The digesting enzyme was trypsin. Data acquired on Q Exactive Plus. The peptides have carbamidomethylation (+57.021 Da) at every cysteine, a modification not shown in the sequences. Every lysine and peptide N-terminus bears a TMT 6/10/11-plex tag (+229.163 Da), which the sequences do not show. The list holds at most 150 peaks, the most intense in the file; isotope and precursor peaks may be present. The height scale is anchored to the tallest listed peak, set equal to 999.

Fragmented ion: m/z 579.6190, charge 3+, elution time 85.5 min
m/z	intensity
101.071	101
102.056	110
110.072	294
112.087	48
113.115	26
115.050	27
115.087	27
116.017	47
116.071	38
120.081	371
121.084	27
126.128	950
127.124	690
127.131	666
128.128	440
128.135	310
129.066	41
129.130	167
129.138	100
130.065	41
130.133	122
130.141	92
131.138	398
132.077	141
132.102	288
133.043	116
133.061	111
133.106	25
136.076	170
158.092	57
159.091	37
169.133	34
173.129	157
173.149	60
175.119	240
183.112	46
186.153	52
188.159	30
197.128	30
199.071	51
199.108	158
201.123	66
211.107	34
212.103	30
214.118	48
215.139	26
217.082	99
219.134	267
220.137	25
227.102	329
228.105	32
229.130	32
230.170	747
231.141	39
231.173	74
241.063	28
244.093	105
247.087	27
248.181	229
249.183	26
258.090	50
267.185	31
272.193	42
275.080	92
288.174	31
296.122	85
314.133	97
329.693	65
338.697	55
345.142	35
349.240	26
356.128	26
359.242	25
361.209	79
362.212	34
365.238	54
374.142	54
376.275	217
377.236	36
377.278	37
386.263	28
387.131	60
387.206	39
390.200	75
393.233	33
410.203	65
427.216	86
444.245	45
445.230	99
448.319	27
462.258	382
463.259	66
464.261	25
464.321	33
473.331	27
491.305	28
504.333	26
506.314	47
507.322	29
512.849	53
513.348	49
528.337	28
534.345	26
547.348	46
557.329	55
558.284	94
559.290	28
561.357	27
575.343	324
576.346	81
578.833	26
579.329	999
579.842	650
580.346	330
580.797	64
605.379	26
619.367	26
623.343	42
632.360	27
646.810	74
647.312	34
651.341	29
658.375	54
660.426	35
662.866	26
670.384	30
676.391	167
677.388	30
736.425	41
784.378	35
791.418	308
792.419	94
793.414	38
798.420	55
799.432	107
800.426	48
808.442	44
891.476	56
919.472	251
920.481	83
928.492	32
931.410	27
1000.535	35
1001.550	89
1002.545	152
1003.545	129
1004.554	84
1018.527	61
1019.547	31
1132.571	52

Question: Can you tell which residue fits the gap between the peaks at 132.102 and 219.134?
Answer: gap=87.032; residue=serine (S); residue mass=87.032

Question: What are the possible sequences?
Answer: MTITDQVNCPESL
Match confidence: 99%
Other candidates: none found

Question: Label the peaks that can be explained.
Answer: 101.071 Q immonium, 102.056 E immonium, 126.128 reporter ion, 127.124 reporter ion, 127.131 reporter ion, 128.128 reporter ion, 128.135 reporter ion, 129.130 reporter ion, 129.138 reporter ion, 130.133 reporter ion, 130.141 reporter ion, 131.138 reporter ion, 132.102 y1, 133.043 C(cam) immonium, 133.106 y1 isotope, 201.123 y2-H2O, 219.134 y2, 220.137 y2 isotope, 230.170 whole tag, 231.173 whole tag isotope, 296.122 int PES-H2O, 314.133 int PES, 345.142 int TDQ, 361.209 b1, 362.212 b1 isotope, 387.131 int CPE, 427.216 y4-H2O, 444.245 b2-H2O, 445.230 y4, 462.258 b2, 463.259 b2 isotope, 464.261 b2 2nd isotope, 547.348 a3, 557.329 b3-H2O, 575.343 b3, 576.346 b3 isotope, 658.375 b4-H2O, 676.391 b4, 677.388 b4 isotope, 791.418 b5, 792.419 b5 isotope, 891.476 a6, 919.472 b6, 920.481 b6 isotope, 1000.535 b7-H2O

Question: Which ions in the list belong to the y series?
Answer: y1, y2 and y4.